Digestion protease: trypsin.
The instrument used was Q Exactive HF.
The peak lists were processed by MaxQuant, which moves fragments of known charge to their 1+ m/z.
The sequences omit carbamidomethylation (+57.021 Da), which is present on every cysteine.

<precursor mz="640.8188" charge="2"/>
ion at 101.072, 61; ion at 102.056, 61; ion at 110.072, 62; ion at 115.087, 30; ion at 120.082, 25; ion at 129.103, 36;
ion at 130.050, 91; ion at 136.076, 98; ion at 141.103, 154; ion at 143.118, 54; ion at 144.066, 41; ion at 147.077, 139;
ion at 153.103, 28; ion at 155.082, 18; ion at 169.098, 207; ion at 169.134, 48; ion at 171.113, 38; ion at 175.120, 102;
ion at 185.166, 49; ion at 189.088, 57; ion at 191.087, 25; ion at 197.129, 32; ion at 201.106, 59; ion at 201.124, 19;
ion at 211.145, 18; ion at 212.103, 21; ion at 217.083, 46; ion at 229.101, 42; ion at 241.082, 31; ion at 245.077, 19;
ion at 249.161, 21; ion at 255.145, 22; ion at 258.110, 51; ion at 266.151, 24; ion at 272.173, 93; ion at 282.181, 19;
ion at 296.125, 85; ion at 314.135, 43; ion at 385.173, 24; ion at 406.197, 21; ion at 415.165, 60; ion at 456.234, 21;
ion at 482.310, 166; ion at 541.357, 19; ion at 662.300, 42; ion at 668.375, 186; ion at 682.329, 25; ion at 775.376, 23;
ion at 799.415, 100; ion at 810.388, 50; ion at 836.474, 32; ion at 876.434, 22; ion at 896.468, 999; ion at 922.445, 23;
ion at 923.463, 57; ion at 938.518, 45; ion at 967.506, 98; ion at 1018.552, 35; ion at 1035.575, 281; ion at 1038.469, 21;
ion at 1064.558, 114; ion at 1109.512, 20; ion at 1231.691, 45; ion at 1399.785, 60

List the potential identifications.
DTPAPMGEPLPR - very high

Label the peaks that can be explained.
102.056 Imm-E; 141.103 int PA-CO; 169.098 int PA; 175.120 y1; 189.088 a2; 201.106 int PM-CO; 211.145 int PL; 217.083 b2; 229.101 int PM; 255.145 y2-NH3; 266.151 int PAP; 272.173 y2; 296.125 b3-H2O; 314.135 b3; 385.173 b4; 415.165 int PMGE; 482.310 y4; 668.375 y6; 799.415 y7; 896.468 y8; 967.506 y9; 1064.558 y10

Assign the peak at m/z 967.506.
That peak, m/z 967.506, is y9: the last 9 residues (APMGEPLPR), charge 1+.